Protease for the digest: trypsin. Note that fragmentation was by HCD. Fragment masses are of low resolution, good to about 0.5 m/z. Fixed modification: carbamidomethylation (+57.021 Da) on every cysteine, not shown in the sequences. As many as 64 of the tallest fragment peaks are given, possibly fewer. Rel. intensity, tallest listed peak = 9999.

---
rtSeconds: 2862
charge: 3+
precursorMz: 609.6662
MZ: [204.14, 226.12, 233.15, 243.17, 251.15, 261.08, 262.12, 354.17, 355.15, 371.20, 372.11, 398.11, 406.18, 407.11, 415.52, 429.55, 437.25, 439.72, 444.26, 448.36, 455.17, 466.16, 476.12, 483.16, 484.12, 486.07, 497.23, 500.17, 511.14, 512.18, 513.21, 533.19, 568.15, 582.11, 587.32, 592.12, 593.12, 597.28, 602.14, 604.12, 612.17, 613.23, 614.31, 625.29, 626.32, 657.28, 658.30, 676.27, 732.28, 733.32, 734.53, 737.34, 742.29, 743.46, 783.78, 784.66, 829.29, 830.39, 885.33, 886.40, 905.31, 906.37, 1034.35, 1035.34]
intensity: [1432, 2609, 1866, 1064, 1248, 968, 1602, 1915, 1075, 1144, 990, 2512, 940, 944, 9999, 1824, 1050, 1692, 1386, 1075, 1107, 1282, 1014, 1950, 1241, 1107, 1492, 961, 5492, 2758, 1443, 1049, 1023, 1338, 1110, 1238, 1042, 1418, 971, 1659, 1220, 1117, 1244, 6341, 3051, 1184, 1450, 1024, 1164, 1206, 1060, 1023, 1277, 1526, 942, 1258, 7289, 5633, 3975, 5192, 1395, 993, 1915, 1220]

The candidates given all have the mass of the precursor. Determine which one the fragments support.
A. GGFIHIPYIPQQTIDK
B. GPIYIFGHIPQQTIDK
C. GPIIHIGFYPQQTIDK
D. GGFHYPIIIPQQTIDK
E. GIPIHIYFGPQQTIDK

A, peptide GGFIHIPYIPQQTIDK. Matched b and y fragment ions: 15 for A, 11 for B, 12 for C, 11 for D and 13 for E.

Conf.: 99%
Assigned peaks: 415.52 y7 2+, 829.29 y7, 625.29 b6, 885.33 b8 or y15 2+, 626.32 b6 13C, 604.12 y5, 262.12 y2 or b3, 658.30 y11 2+, 612.17 b11 2+, 732.28 y6, 676.27 b12 2+, 476.12 y4, 602.14 y10 2+, 783.78 y13 2+ or b14 2+